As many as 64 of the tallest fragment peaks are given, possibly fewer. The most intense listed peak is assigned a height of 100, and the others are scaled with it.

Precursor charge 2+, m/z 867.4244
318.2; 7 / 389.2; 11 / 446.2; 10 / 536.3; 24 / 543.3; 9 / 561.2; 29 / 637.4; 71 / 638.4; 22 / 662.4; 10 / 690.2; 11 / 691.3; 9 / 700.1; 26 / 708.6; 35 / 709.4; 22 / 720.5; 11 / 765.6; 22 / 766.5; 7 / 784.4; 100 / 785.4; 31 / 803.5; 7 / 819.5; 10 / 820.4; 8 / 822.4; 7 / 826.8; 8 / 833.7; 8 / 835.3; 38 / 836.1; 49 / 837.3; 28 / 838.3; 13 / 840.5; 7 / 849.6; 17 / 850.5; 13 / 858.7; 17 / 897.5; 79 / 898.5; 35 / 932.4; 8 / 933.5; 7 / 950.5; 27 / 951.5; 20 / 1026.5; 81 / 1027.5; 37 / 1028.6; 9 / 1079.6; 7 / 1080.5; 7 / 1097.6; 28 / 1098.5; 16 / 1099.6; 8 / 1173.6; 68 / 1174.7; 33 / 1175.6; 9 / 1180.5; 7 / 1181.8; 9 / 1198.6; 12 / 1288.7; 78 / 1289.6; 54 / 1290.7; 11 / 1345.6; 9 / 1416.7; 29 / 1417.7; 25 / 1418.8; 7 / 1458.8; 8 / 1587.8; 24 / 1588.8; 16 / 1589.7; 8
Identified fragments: y3 389.2 | y4 536.3 | y5 637.4 | y6 784.4 | y7 897.5 | y8 1026.5 | y9 1173.6 | y10 1288.7 | y11 1416.7 | y12 2+ 765.6 | b3 318.2 | b4 446.2 | b5 561.2 | b8 950.5 | b9 1097.6 | b10 1198.6 | b11 1345.6 | b12 1458.8 | b13 1587.8 | y11-H2O 2+ 700.1 | b5-H2O 543.3 | b6-H2O 690.2 | b7-H2O 819.5 | b8-H2O 932.4 | b9-H2O 1079.6 | b9-NH3 1080.5 | b10-H2O 1180.5 | prec-H2O 2+ 858.7 | y5 M+1 638.4 | y6 M+1 785.4 | y7 M+1 898.5 | b8 M+1 951.5 | y8 M+1 1027.5 | b9 M+1 1098.5 | y9 M+1 1174.7 | y10 M+1 1289.6 | y11 M+1 1417.7 | b13 M+1 1588.8
Peptide: FGIQDFELFTM(ox)LEK
Match confidence: 99%
Calculated monoisotopic mass: 1732.8382 Da; Mass error: -2.3 ppm; From protein: Glycoside hydrolase 123 catalytic domain-containing protein (CD630_25470, Q182N4); Position in protein: 514-527; Organism: Clostridioides difficile; Neutral mass: 1732.834 Da; Order not fixed by the main ion series: F1-G2

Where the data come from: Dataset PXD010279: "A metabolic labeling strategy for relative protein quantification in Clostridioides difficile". The sample was obtained from Clostridioides difficile 630. The sample: strain: 630Δerm; material: cells; extract: cytosolic protein fraction; medium: brain heart infusion (BHI) complex medium; time: early stationary phase; internal standard: 15N-labelled cells grown on 15N-CDCM. Protein cleavage by trypsin. The measurements used LTQ Orbitrap Velos as the mass spectrometer and CID for fragmentation. Low-resolution MS/MS; allow 0.5 m/z on fragment masses.